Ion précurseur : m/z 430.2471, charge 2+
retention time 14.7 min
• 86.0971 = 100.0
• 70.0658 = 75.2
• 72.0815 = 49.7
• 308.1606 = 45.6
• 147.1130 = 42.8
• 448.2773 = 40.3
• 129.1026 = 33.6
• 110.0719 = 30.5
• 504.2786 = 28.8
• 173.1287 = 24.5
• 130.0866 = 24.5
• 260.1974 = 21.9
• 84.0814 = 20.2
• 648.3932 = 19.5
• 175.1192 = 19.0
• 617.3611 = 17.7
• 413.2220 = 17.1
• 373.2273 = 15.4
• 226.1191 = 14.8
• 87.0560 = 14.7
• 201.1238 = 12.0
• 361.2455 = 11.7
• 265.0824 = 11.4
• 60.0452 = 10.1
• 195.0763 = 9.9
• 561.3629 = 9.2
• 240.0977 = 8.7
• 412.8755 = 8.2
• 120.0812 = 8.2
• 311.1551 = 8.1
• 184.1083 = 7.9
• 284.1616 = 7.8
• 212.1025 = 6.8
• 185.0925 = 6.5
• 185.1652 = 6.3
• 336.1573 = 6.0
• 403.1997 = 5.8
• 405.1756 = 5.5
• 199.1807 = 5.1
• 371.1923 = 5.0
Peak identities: 147.11 y1 | 260.20 y2 | 361.25 y3 | 448.28 y4 | 561.36 y5 | 648.39 y6 | 373.23 y7(2+) | 212.10 b2 | 129.10 y1-H2O | 130.09 y1-NH3 | 195.08 b2-NH3 | 87.06 a1 | 184.11 a2 | 173.13 int(SI-CO) | 185.09 int(PS) | 201.12 int(SI) | 60.05 Imm-S | 70.07 Imm-P | 84.08 Imm-K-NH3 | 86.10 Imm-L/I
Assignment: NPSISTLK
Conf.: 0.99
PTMs: none
Chemical formula: C37H66N10O13
Mass error: -1.7 ppm
Bonds covered: 7 of 7
Protein's organism: Saccharomyces cerevisiae
Precursor neutral mass: 858.480 Da
Order not fixed by the main ion series: none

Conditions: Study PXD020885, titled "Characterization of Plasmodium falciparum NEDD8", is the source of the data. The material is from Saccharomyces cerevisiae. The digest was prepared with trypsin. The mass spectrometer used was Q Exactive HF, with HCD as the fragmentation method.